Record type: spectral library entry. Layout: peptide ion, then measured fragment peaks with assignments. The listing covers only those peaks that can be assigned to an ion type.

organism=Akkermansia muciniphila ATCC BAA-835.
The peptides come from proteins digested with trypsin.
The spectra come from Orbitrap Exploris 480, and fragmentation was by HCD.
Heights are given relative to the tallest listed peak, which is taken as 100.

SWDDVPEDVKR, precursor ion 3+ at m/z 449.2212
• 102.055	5 Imm-E
• 159.092	7 Imm-W
• 175.119	14 y1
• 199.108	3 int(PE-CO)
• 201.645	3 y3^2
• 203.066	4 int(DD-CO)
• 227.102	3 int(PE)
• 231.061	20 int(DD)
• 246.124	52 a2
• 274.118	19 b2
• 303.215	3 y2
• 330.129	4 int(DDV)
• 342.130	4 int(PED)
• 372.206	77 y6^2
• 402.283	7 y3
• 421.742	7 y7^2
• 479.252	3 y8^2
• 504.173	3 b4
• 517.308	15 y4
• 536.767	12 y9^2
• 646.352	14 y5
• 725.390	3 y6-H2O
• 743.404	100 y6
• 842.468	3 y7
Match confidence: fairly high, 90%

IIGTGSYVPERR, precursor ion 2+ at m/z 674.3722
• 112.087	9 Imm-R-NH3
• 175.119	59 y1
• 199.180	100 a2
• 227.175	30 b2
• 284.199	12 b3
• 313.210	9 y2-H2O
• 331.220	81 y2
• 453.742	8 y7^2
• 482.259	13 y8^2
• 532.778	19 y9^2
• 540.288	49 y4-NH3
• 557.315	48 y4
• 561.287	81 y10^2
• 617.830	79 y11^2
• 639.360	13 y5-NH3
• 665.366	77 parent-H2O^2
• 692.356	8 b7
• 773.412	14 b8-H2O
• 791.429	16 b8
• 802.420	10 y6-NH3
• 819.446	12 y6
• 889.455	12 y7-NH3
• 906.491	9 y7
• 946.471	28 y8-NH3
• 963.505	21 y8
• 1017.536	15 b10
• 1047.534	8 y9-NH3
• 1064.545	11 y9
• 1103.567	8 y10-H2O
• 1104.543	74 y10-NH3
• 1121.570	62 y10
• 1173.629	33 b11
• 1234.664	8 y11
Match confidence: high, 99%

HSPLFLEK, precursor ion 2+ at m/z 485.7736
• 102.055	14 Imm-E
• 110.071	100 Imm-H
• 120.081	10 Imm-F
• 129.102	48 y1-H2O
• 130.086	21 y1-NH3
• 147.113	40 y1
• 197.104	24 a2
• 211.145	10 int(PL)
• 225.098	84 b2
• 258.144	27 y2-H2O
• 276.156	13 y2
• 358.213	19 int(PLF)
• 389.238	15 y3
• 435.234	12 b4
• 445.246	11 int(SPLF)
• 471.294	11 int(PLFL)
• 476.766	67 parent-H2O^2
• 536.307	19 y4
• 554.312	7 a5
• 564.299	13 b5-H2O
• 582.304	24 b5
• 600.342	14 int(PLFLE)
• 649.388	10 y5
• 667.389	6 a6
• 677.376	21 b6-H2O
• 695.394	14 b6
• 746.445	79 y6
• 806.419	14 b7-H2O
• 824.433	12 b7
• 833.478	41 y7
Match confidence: high, 99%